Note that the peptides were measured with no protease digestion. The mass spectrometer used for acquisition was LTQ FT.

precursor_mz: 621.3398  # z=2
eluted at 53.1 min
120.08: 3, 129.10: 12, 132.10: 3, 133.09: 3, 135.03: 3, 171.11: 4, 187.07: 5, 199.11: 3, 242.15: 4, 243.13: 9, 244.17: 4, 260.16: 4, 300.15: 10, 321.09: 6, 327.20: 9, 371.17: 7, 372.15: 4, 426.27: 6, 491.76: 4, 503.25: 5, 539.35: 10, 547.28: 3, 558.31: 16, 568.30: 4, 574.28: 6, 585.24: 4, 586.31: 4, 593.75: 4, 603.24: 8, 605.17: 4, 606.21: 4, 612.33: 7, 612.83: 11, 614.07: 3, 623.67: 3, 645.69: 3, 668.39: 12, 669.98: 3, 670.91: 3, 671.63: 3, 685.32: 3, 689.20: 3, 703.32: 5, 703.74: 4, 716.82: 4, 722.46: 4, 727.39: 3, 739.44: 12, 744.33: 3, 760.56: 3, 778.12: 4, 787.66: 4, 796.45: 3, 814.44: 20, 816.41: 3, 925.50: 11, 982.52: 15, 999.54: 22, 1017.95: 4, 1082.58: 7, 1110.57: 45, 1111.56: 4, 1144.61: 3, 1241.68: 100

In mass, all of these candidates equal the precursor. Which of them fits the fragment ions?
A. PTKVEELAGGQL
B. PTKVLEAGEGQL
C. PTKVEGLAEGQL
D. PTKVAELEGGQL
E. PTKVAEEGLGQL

Candidate B: PTKVLEAGEGQL. b and y ion matches: 11 for A, 18 for B, 13 for C, 13 for D and 11 for E.

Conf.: 0.99
Fragment assignments: 132.10 is y1, 171.11 is a2, 187.07 is internal GE, 199.11 is b2, 242.15 is y2-H2O, 243.13 is y2-NH3, 260.16 is y2, 300.15 is y3-NH3, 327.20 is b3, 372.15 is internal GEGQ, 426.27 is b4, 491.76 is b10++, 503.25 is y5, 539.35 is b5, 547.28 is b11-NH3++, 574.28 is y6, 612.33 is precursor-H2O++, 612.83 is precursor-NH3++, 668.39 is b6, 685.32 is y7-H2O, 703.32 is y7, 739.44 is b7, 796.45 is b8, 816.41 is y8, 925.50 is b9, 982.52 is b10, 1082.58 is a11, 1110.57 is b11, 1144.61 is y11